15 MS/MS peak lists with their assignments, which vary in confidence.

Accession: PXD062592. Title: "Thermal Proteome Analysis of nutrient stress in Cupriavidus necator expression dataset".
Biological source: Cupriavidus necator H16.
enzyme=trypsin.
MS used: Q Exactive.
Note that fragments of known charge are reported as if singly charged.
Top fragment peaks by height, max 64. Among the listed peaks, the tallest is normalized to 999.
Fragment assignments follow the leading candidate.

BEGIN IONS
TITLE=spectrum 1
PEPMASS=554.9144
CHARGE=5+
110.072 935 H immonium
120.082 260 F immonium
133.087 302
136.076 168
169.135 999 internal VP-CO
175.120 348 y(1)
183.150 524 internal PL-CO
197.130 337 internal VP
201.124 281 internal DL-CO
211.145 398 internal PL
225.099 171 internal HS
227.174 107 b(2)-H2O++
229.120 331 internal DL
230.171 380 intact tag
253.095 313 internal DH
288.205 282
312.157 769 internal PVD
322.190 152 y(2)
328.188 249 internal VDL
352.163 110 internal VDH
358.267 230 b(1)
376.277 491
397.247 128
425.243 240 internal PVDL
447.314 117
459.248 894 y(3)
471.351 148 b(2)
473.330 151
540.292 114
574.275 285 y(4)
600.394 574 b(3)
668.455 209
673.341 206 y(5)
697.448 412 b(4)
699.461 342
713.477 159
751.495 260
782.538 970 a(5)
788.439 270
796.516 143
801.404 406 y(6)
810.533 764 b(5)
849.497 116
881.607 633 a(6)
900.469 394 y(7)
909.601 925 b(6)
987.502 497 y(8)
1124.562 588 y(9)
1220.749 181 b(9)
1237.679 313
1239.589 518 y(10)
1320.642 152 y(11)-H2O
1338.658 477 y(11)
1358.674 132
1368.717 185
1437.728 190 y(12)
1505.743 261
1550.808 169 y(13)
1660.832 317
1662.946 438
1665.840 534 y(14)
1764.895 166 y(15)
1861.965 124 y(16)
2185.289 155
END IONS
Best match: (tmt)-KIEPLVPVDLVVDHSVQVDHFR, probability 90%; or K(tmt)IEPLVPVDLVVDHSVQVDHFR, probability 10%
Modifications: a TMT 6/10/11-plex tag on the N-terminus; Molecular formula: C124[13C]4H205N32[15N]O35; Precursor mass error: -0.9 ppm; Explained intensity: 77%; Neutral mass: 2769.536 Da

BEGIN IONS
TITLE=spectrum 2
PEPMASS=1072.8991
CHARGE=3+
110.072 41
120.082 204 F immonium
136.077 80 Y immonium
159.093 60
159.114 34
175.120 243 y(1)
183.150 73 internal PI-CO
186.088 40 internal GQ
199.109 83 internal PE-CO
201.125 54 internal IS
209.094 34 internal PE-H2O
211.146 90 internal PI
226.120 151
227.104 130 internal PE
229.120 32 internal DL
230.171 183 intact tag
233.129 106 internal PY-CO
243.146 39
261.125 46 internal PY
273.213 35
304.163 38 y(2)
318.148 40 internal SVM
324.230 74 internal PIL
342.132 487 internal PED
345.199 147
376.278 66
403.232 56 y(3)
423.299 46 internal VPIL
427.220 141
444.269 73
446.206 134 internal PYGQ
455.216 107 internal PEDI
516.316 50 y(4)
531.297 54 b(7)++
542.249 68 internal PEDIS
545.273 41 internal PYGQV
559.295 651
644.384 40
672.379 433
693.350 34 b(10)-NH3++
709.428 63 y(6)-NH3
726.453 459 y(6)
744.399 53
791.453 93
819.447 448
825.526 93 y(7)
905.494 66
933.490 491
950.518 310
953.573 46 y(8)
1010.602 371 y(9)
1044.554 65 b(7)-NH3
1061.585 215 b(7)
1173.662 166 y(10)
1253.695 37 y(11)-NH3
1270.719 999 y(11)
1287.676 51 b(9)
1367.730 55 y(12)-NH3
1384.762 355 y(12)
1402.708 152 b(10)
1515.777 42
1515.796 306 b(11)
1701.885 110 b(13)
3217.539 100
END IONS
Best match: DVDLFNK(tmt)PEDISVMNPYGQVPILVER, probability 99%
Modifications: a TMT 6/10/11-plex tag on K7; Molecular formula: C142[13C]4H231N34[15N]O44S; Precursor mass error: +0.5 ppm; Explained intensity: 64%; Neutral mass: 3215.675 Da

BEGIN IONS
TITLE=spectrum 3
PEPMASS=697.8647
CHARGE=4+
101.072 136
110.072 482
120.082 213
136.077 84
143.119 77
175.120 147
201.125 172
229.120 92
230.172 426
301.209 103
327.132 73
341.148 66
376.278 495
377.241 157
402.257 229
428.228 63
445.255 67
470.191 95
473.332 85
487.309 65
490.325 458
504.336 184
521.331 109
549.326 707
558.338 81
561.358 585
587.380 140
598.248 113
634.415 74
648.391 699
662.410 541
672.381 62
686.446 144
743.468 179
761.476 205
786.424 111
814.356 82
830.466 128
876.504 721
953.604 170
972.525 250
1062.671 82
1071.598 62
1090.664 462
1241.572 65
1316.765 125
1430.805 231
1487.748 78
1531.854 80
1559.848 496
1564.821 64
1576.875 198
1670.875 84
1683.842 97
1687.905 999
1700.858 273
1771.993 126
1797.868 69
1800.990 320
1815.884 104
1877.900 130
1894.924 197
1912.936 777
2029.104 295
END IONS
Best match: unknown
Neutral mass: 2787.430 Da

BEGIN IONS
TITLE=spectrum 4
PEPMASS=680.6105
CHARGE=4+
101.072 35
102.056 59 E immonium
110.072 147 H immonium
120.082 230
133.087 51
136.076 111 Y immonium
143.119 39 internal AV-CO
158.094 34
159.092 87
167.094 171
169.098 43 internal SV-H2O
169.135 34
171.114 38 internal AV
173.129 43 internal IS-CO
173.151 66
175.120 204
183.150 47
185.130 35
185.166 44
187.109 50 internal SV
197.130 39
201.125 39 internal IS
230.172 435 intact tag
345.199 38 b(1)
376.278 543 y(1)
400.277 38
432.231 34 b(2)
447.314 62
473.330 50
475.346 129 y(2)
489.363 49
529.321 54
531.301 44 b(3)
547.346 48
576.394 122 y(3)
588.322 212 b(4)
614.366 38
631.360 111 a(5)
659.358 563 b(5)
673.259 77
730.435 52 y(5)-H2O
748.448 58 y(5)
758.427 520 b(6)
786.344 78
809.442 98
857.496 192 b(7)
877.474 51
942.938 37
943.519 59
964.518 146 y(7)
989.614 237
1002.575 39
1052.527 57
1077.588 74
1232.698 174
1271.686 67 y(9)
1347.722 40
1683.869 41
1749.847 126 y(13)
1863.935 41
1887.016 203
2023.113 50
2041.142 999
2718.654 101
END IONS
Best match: (tmt)-DSVGAVVLGEYEH(cam)ISEGDTVK(tmt), probability 75%
Neutral mass: 2718.413 Da

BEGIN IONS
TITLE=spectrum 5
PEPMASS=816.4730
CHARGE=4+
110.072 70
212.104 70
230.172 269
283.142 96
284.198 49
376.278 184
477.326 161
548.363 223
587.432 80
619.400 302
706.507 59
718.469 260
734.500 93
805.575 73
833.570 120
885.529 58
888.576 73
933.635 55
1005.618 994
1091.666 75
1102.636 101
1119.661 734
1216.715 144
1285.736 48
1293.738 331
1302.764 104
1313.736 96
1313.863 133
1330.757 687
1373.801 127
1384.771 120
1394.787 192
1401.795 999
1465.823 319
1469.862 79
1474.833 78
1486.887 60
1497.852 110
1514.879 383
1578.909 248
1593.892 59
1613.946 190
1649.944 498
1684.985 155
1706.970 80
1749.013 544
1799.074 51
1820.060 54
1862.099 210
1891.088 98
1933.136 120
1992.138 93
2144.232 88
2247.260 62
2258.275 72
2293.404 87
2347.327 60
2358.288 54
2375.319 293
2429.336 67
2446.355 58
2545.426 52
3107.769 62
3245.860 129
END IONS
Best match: unidentified
Neutral mass: 3261.863 Da

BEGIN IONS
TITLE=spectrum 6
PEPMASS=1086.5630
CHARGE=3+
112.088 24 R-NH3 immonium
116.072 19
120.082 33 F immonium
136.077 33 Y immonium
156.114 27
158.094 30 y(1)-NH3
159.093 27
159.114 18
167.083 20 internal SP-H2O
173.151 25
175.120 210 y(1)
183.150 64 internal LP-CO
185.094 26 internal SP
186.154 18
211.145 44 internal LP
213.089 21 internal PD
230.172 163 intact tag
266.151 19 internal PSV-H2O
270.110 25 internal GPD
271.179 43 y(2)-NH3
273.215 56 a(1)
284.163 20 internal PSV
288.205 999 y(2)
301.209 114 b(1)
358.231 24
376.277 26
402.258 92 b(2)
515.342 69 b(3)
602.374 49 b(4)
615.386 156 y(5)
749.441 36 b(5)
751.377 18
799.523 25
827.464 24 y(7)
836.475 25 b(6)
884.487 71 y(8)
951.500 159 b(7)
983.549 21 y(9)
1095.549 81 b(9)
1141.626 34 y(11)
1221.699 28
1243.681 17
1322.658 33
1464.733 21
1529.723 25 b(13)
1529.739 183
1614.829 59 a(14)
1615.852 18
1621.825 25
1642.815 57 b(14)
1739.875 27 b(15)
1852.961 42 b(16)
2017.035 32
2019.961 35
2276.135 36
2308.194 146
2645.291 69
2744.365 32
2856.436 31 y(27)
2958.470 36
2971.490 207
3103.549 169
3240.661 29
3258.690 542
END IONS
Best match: (tmt)-ATLSFSDGSPSVELPIYTGTVGPDVIDIR with a sodium ion in place of a proton (+21.982 Da); the site is not settled, probability 90%
Neutral mass: 3256.667 Da

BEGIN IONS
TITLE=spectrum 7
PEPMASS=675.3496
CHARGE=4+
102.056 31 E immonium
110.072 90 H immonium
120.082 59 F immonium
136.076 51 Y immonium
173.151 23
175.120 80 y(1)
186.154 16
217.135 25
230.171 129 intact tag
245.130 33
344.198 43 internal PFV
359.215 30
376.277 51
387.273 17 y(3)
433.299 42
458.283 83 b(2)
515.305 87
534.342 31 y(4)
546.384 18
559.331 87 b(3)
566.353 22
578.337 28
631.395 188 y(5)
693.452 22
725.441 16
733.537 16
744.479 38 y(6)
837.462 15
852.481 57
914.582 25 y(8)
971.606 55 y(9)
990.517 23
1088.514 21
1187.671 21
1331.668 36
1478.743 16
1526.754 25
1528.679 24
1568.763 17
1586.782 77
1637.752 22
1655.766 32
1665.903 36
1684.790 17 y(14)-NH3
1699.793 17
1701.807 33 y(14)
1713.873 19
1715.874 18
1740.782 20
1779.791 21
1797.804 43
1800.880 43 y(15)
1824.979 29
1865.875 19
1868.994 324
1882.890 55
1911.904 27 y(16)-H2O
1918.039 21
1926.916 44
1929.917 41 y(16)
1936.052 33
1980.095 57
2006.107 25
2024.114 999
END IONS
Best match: (tmt)-IDTPIEVDYYNHGGILPFVLR plus a calcium ion in place of two protons (+37.947 Da), site not determined, probability 90%
Neutral mass: 2697.369 Da

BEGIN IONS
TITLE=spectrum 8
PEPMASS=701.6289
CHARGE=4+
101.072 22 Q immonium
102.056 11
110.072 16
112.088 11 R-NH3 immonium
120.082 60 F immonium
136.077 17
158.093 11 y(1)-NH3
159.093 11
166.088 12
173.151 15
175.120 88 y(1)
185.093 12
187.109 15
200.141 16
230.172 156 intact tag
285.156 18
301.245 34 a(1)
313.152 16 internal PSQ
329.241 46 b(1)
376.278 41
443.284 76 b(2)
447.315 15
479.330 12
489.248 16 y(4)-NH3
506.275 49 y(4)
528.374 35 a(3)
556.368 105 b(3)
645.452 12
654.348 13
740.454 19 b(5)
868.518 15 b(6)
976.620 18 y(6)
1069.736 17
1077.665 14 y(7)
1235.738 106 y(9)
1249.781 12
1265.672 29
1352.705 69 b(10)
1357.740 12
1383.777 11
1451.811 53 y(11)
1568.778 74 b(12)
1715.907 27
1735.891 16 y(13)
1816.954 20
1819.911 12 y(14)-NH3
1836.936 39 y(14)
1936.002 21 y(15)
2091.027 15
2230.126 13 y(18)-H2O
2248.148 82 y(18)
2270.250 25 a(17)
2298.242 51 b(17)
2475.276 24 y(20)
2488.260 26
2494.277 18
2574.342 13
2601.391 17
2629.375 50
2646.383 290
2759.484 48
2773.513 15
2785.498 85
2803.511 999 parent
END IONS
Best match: (tmt)-VNIPSQVTFDTDSATIK(tmt)PSFR + a sodium ion in place of a proton (+21.982 Da) (site open), probability 90%
Neutral mass: 2802.486 Da

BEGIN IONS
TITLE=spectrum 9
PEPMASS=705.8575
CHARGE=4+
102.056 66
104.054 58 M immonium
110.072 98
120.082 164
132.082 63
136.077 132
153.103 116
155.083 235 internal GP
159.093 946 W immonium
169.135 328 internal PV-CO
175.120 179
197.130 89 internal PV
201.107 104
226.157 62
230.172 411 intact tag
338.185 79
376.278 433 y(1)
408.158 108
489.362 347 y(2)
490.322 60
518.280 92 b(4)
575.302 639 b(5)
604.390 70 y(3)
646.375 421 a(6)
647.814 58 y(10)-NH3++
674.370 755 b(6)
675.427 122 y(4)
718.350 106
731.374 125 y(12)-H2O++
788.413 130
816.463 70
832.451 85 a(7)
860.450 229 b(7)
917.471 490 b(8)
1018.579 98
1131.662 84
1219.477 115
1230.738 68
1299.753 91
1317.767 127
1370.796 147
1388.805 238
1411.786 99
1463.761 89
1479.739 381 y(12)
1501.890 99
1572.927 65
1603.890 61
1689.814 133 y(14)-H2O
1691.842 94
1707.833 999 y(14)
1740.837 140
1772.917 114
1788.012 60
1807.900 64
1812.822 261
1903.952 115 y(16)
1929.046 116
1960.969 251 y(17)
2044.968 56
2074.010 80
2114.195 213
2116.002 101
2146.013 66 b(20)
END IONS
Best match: (tmt)-SGGSGVWGPVPMPANAALNDADLK(tmt), carrying a calcium ion in place of two protons (+37.947 Da) at an undetermined site, probability 40%
Neutral mass: 2819.401 Da

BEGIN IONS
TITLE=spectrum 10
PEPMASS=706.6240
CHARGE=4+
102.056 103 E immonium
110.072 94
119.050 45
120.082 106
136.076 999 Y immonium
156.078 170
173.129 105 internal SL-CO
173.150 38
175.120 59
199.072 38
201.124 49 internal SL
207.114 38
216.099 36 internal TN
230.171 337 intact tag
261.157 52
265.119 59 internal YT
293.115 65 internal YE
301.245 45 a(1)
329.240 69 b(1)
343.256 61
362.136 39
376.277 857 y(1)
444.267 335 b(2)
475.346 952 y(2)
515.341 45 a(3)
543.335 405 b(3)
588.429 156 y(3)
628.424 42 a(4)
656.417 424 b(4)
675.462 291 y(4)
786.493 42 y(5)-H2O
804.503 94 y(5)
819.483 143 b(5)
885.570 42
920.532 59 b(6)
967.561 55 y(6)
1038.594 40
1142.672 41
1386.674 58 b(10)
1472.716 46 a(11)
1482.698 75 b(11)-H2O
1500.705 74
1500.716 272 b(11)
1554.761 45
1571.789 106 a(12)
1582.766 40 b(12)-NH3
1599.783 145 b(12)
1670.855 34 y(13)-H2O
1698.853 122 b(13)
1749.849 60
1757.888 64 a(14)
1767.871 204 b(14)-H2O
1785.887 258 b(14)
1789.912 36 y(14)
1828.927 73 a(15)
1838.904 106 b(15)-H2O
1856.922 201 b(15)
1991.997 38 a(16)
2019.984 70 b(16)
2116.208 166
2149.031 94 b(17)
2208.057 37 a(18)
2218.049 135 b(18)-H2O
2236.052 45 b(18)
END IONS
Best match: (tmt)-VDVIYTNTDNNVVSAYESLVK(tmt) with a sodium ion in place of a proton (+21.982 Da); the site is not settled, probability 90%
Neutral mass: 2822.467 Da

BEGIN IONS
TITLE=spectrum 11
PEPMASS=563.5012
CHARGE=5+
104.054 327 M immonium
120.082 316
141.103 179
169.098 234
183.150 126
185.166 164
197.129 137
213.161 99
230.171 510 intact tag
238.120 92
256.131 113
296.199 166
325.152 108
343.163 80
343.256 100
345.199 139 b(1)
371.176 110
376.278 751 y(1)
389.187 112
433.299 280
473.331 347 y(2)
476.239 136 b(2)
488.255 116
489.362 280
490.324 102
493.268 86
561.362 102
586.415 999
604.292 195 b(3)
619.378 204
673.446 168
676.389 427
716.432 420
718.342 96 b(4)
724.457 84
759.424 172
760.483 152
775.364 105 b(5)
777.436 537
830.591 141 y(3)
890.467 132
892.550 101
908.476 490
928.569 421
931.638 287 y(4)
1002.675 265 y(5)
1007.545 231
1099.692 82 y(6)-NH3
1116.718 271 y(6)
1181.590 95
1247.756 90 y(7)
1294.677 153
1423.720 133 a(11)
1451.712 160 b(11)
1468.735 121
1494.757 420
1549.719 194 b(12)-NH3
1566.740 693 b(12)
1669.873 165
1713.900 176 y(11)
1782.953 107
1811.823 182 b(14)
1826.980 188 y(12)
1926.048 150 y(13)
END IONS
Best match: (tmt)-DMQNGIVLAIEDMNATK(tmt)PK(tmt) and a calcium ion in place of two protons (+37.947 Da), position not fixed by the fragments, probability 90%
Neutral mass: 2812.470 Da

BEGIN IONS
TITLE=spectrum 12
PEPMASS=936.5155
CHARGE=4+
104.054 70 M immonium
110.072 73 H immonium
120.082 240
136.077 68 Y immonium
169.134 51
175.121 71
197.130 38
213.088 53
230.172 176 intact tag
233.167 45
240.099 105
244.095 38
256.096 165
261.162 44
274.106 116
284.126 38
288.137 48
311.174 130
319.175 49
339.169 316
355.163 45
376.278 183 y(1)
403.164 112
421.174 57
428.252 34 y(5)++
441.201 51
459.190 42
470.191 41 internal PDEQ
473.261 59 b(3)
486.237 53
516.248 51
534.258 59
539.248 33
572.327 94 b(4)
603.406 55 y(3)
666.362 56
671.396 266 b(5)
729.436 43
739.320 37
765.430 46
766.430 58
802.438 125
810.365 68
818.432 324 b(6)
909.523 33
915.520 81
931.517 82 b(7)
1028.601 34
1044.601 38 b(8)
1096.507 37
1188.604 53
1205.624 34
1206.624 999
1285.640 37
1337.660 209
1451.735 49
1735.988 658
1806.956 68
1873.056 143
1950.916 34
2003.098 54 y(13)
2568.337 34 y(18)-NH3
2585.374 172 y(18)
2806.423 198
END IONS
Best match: (tmt)-GADVVM(ox)ILLPDEQIADVYK(tmt)NEVHDNIK(tmt) via the M+1 peak, probability 85%
Modifications: a TMT 6/10/11-plex tag on the N-terminus, oxidation on M6, a TMT 6/10/11-plex tag on K19 and a TMT 6/10/11-plex tag on K27; Molecular formula: C158[13C]12H276N37[15N]3O51S; Explained intensity: 26%; Neutral mass: 3742.033 Da (M+1 peak)

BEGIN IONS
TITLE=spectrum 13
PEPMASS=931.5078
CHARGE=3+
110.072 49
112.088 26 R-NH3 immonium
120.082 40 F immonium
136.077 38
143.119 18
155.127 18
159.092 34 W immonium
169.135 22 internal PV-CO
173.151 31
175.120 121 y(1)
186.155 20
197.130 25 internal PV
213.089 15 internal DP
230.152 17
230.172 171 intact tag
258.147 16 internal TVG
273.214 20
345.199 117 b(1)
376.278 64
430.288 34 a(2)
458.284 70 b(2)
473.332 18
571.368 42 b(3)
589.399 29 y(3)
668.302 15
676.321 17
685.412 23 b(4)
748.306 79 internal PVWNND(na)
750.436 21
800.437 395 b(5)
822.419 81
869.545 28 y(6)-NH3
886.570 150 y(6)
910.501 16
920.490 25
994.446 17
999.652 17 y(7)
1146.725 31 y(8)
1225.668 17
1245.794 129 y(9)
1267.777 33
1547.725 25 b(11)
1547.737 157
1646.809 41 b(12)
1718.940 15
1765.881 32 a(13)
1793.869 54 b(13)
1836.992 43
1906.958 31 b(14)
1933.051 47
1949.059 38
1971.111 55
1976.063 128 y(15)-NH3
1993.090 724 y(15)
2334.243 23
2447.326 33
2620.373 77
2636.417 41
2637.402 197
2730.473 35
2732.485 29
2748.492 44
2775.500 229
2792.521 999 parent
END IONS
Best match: (tmt)-DLINDPVWNNDVFLPTVGK(tmt)R + a sodium ion in place of a proton (+21.982 Da) (site open), probability 90%
Neutral mass: 2791.502 Da

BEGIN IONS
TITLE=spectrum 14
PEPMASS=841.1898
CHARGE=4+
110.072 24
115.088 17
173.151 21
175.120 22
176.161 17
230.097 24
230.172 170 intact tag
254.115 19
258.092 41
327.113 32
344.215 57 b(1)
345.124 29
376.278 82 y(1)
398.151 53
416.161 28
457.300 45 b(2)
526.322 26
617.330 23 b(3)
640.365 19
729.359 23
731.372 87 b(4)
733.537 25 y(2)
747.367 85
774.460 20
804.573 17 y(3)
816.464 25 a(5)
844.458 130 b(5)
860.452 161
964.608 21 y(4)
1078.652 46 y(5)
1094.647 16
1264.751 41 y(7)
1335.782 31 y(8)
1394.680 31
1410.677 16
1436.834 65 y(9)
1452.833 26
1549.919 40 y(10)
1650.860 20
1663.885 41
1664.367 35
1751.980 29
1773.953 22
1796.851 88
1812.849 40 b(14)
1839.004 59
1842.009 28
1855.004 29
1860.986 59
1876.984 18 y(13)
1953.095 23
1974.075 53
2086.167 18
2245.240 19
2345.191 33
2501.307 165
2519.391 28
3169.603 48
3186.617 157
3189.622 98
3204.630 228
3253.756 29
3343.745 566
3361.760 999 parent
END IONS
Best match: (tmt)-NLC(cam)NIPC(cam)SALLSSDITASVNC(cam)AK(tmt)K(tmt), carrying a potassium ion in place of a proton (+37.956 Da) at an undetermined site, probability 90%
Neutral mass: 3360.730 Da

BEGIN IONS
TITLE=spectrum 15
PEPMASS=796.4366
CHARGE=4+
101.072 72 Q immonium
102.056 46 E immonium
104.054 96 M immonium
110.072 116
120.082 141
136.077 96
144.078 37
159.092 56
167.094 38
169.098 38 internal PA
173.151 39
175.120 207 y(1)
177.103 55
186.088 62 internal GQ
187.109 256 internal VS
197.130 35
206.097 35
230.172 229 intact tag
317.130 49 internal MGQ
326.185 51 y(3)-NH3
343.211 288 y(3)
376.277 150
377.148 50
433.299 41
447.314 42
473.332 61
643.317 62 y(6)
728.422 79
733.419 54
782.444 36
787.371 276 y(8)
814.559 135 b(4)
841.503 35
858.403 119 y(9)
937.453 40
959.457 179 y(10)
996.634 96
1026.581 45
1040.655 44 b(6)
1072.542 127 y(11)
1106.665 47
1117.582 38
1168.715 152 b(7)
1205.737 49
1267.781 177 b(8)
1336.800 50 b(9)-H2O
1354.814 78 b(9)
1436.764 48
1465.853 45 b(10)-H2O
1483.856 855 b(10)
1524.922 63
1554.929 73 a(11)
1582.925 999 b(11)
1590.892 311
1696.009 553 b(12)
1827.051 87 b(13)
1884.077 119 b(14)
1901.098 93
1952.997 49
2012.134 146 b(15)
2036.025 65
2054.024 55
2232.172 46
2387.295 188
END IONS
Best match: (tmt)-AGVK(tmt)PEQVSEVIMGQVLTAGSGQ(deam)NPAR, probability 55%; or (tmt)-AGVK(tmt)PEQVSEVIMGQVLTAGSGQN(deam)PAR, probability 45%
Neutral mass: 3181.717 Da